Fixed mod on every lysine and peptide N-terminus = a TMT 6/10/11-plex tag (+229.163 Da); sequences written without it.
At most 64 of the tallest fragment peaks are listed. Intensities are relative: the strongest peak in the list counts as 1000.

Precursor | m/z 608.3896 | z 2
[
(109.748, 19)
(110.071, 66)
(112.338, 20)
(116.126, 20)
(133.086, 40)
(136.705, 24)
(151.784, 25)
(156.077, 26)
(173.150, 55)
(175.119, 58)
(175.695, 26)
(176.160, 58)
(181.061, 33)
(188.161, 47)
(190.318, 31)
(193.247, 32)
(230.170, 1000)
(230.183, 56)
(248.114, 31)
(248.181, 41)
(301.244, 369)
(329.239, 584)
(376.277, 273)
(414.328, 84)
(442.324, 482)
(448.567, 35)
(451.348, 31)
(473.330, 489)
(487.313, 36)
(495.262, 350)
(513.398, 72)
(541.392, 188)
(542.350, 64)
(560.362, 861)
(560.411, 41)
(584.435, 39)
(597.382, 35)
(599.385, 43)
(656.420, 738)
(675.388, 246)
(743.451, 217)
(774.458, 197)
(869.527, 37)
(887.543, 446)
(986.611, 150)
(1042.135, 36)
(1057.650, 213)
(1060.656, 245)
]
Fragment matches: tag ion (230.17) | a1 (301.24) | b1 (329.24) | y1 (376.28) | a2 (414.33) | b2 (442.32) | y2 (473.33) | a3 (513.40) | b3 (541.39) | y3-H2O (542.35) | y3 (560.36) | prec-H2O²⁺ (599.39) | b4 (656.42) | y4 (675.39) | b5 (743.45) | y5 (774.46) | y6-H2O (869.53) | y6 (887.54)
Top hit: VLVDSPK
Certainty: firm
Modified residues: only the fixed ones | Elemental formula: C50[13C]8H100N10[15N]2O15 | Calculated monoisotopic mass: 1214.7640 Da | Error: +0.5 ppm | Intensity explained: 77% | Bond coverage: 6 of 6 | From protein: Integrin beta (ITGB4, A0A8C0M6I2) | Protein positions: 1274-1280 | Observed mass: 1214.765 Da | Stretches of unproven order: none

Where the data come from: Organism of origin: Canis lupus familiaris. Protein cleavage by trypsin. Measurements were performed with Orbitrap Fusion Lumos as the instrument.